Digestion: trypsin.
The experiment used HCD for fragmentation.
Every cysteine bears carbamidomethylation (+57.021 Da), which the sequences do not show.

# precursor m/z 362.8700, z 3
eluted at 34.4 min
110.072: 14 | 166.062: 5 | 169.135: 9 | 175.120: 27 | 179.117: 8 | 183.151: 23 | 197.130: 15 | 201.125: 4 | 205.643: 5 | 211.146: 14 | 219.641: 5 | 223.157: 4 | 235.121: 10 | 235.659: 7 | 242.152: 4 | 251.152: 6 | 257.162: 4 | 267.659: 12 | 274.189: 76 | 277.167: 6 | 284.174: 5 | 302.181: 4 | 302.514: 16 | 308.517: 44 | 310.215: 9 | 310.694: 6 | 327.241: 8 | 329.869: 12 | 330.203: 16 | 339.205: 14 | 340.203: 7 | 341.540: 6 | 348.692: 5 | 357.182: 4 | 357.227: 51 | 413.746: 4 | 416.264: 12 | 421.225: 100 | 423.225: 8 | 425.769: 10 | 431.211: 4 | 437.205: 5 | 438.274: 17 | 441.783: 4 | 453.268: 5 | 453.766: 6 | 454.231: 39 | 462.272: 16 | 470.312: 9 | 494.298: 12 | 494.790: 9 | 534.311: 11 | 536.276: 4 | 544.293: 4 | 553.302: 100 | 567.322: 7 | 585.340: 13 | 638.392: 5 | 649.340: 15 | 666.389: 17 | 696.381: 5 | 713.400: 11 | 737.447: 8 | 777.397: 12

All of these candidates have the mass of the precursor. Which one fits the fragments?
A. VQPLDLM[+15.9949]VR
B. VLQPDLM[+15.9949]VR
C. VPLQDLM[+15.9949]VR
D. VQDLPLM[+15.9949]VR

Option: C; peptide: VPLQDLM[+15.9949]VR.

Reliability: probable
Annotated peaks: 169.135 a2; 175.120 y1; 179.117 b2-H2O; 183.151 internal-PL-CO; 197.130 b2; 211.146 internal-PL; 235.659 y4-CH4SO²⁺; 242.152 internal-LQ; 257.162 y2-NH3; 267.659 y4²⁺; 274.189 y2; 310.215 b3; 339.205 internal-PLQ; 341.540 p-CH4SO³⁺; 357.182 internal-LQD; 357.227 y3-CH4SO; 421.225 y3; 438.274 b4; 454.231 internal-PLQD; 470.312 y4-CH4SO; 534.311 y4; 536.276 b5-NH3; 553.302 b5; 567.322 internal-PLQDL; 585.340 y5-CH4SO; 638.392 a6; 649.340 y5; 666.389 b6; 713.400 y6-CH4SO; 777.397 y6